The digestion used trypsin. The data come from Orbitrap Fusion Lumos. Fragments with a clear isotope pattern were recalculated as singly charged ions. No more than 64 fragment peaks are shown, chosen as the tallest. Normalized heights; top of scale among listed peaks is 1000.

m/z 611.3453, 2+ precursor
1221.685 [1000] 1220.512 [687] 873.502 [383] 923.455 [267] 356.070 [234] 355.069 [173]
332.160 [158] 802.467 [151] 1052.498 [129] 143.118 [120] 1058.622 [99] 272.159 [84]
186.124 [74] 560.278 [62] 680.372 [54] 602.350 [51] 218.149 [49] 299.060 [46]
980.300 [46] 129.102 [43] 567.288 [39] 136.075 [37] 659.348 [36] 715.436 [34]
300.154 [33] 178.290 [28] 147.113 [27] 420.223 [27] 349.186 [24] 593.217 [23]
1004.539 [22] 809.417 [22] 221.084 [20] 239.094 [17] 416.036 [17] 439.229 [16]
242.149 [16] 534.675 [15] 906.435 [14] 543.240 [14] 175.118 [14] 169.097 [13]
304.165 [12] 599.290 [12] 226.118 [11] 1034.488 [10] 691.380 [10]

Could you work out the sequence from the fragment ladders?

The precursor sits at m/z 611.3453 with charge 2+, so the neutral mass is 1220.676 Da.

The y series goes from the C-terminus, and its starting value is water plus a proton (19.018):
y1 147.113: +128.095 = K
y2 218.149: +71.036 = A
y 602.350: +384.201 = residues not identified by this step
y 715.436: +113.086 = L/I
y 802.467: +87.031 = S
y 873.502: +71.035 = A
y 1058.622: +185.120 = maybe G + K; order not shown
How far from the last y ion to MH+? 163.06 = Y

b ladder, read from the N-terminal end, beginning with a proton (1.007):
b 349.186: +348.179 = residues not identified by this step
b 420.223: +71.037 = A
b 691.380: +271.157 = residues not identified by this step
b 1004.539: +313.159 = residues not identified by this step
Last b ion to whole peptide (MH+, less water): 199.13 = maybe A + K; order not shown

The complement of y 602.350 lies 71.04 from b 691.380: A

Result: Y[185.120 Da]ASLA[313.159 Da]AK, incomplete where a mass is shown. L is written for L/I.

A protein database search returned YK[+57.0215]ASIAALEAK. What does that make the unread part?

The gap of 185.120 is K[+57.0215], calculated 185.116.
The gap of 313.159 is ALE, calculated 313.164.
Total: 1220.676 Da calculated, 1220.676 Da from the precursor.

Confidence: 0.85
Interpreted peaks: 129.102 is y1-H2O | 136.075 is immonium Y | 147.113 is y1 | 218.149 is y2 | 272.159 is int. ASI | 332.160 is b2-NH3 | 349.186 is b2 | 420.223 is b3 | 602.350 is y6 | 691.380 is b6 | 715.436 is y7 | 802.467 is y8 | 873.502 is y9 | 1004.539 is b9 | 1058.622 is y10 | 1221.685 is p